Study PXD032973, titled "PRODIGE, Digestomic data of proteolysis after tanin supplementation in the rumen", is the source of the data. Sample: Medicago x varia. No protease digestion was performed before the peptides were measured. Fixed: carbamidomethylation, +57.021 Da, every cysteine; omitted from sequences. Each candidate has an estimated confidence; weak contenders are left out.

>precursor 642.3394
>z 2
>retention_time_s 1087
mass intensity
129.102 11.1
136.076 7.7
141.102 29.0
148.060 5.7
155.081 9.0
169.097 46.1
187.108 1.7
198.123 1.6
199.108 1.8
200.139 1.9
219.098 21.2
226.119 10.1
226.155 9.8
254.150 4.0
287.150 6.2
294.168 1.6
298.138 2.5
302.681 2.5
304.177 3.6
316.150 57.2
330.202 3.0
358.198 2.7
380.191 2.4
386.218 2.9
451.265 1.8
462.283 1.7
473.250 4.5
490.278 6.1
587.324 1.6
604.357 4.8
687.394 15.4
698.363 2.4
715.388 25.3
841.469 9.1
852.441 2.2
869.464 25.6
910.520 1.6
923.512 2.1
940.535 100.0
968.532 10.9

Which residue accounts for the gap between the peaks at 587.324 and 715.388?
Observed 128.064, residue mass 128.059, matched to glutamine (Q).

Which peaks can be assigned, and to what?
y1 148.06
y2 219.10
PGV internal 254.15
b2-17 287.15
y3-18 298.14
b2 304.18
y3 316.15
b6^2 358.20
PQPG internal 380.19
b3-17 386.22
a4 462.28
b4-17 473.25
b4 490.28
b5 587.32
a6 687.39
b6-17 698.36
b6 715.39
a8 841.47
b8-17 852.44
b8 869.46
a9 940.54
b9 968.53

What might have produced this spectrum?
FRVSPQPGVPAE [firm, 99%]

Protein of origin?
Ribulose bisphosphate carboxylase large chain (rbcL, P04991, Medicago sativa), residues 40 to 51; number of other genes with the same peptide: 8.

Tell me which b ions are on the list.
b2, b4, b5, b6, b8 and b9.